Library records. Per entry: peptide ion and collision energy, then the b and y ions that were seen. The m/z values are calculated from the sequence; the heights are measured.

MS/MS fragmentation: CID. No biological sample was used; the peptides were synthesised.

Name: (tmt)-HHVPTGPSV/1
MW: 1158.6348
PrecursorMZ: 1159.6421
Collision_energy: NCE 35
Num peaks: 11
367.2291 9 b_1
460.2402 3 y_5
504.2880 30 b_2
557.2930 12 y_6
603.3564 100 b_3
656.3614 4 y_7
700.4092 1 b_4
793.4203 10 y_8
801.4569 2 b_5
858.4783 6 b_6
1042.5631 1 b_8

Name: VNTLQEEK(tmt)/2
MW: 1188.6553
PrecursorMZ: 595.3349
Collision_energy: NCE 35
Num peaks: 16
214.1186 7 b_2
315.1663 20 b_3
376.2757 57 y_1
381.7134 10 y_4^2
428.2504 24 b_4
438.2554 5 y_5^2
488.7793 45 y_6^2
505.3183 63 y_2
545.8007 16 y_7^2
556.3090 41 b_5
634.3609 80 y_3
685.3515 21 b_6
762.4195 100 y_4
814.3941 20 b_7
875.5035 23 y_5
976.5513 19 y_6

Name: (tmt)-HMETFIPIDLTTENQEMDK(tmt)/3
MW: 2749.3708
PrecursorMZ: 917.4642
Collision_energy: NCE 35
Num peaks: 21
376.2757 29 y_1
491.3027 21 y_2
622.3431 29 y_3
657.3417 29 b_9^2
713.8837 21 b_10^2
751.3857 36 y_4
764.4076 21 b_11^2
875.4283 21 b_5
879.4443 36 y_5
881.9402 57 y_13^2
936.4742 7 b_14^2
988.5123 100 b_6
993.4872 43 y_6
1000.5035 50 b_15^2
1065.0248 50 b_16^2
1122.5299 29 y_7
1130.5450 36 b_17^2
1188.0585 21 b_18^2
1198.6492 7 b_8
1223.5775 21 y_8
1324.6252 7 y_9